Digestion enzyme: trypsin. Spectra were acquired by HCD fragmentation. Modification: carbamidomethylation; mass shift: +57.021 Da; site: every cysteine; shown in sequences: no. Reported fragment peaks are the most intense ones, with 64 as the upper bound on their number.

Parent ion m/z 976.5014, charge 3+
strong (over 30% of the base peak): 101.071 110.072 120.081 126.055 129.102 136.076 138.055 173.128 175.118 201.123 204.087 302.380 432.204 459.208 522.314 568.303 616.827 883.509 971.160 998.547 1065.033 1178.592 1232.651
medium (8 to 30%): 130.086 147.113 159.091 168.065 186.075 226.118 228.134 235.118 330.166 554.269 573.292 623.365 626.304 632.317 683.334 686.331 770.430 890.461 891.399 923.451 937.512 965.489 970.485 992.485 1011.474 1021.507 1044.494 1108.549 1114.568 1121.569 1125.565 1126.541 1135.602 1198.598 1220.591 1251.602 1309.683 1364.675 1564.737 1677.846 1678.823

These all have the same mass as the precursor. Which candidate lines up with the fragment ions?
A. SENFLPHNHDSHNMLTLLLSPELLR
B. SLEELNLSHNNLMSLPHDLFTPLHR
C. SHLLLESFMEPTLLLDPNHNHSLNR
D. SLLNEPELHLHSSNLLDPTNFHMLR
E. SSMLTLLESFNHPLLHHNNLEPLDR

Answer B: SLEELNLSHNNLMSLPHDLFTPLHR. Ion matches (b and y): 1 for A, 22 for B, 1 for C, 2 for D and 3 for E.

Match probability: 99%
Assigned peaks: {"110.072": "imm. H", "120.081": "imm. F", "173.128": "a2", "175.118": "y1", "201.123": "b2", "228.134": "int(LN)", "235.118": "int(PH)", "330.166": "b3", "459.208": "b4", "522.314": "y4", "554.269": "b5-18", "568.303": "y9^2+", "616.827": "y10^2+", "623.365": "y5", "626.304": "b11^2+", "686.331": "b6", "770.430": "y6", "883.509": "y7", "965.489": "b17^2+", "970.485": "precursor-18^3+", "998.547": "y8", "1021.507": "y17^2+", "1065.033": "y18^2+", "1121.569": "y19^2+", "1135.602": "y9", "1178.592": "y20^2+", "1232.651": "y10", "1251.602": "b11", "1364.675": "b12", "1564.737": "b14-18", "1677.846": "b15-18", "1678.823": "b15-17"}